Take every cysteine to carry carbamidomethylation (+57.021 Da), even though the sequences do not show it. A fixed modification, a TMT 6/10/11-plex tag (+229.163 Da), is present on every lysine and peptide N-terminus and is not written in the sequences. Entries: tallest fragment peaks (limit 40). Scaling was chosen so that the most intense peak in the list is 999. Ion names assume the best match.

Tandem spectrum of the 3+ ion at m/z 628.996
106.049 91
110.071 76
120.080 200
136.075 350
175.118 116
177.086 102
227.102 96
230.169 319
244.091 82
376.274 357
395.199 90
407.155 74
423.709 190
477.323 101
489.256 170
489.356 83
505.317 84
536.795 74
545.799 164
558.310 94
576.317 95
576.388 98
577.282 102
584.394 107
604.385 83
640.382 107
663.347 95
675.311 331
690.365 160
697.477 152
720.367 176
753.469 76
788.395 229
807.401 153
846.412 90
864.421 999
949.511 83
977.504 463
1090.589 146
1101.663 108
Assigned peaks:
106.049 y1
136.075 immonium Y
177.086 y2
230.169 whole tag
244.091 int DAG
407.155 int DAGY
558.310 b4-H2O
576.317 b4
663.347 b5
720.367 b6
807.401 b7
846.412 b8-H2O
864.421 b8
949.511 a9
977.504 b9
1090.589 b10
Call: SASTSGSGILVDAGYLAS, 0.99
Modified residues: only the fixed ones | Formula: C78[13C]4H134N19[15N]O30 | Calculated mass: 1883.9679 Da | Backbone bonds with an ion: 9 of 17 | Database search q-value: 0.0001 | Taxon: Felis catus | Neutral mass: 1883.966 Da | Stretches of unproven order: S1-T4, V11-L16

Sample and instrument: Source organism: Felis catus. Conditions of this sample: material: kidney cortex. Enzymatic digestion was performed using trypsin. The measurements were made on Orbitrap Fusion Lumos.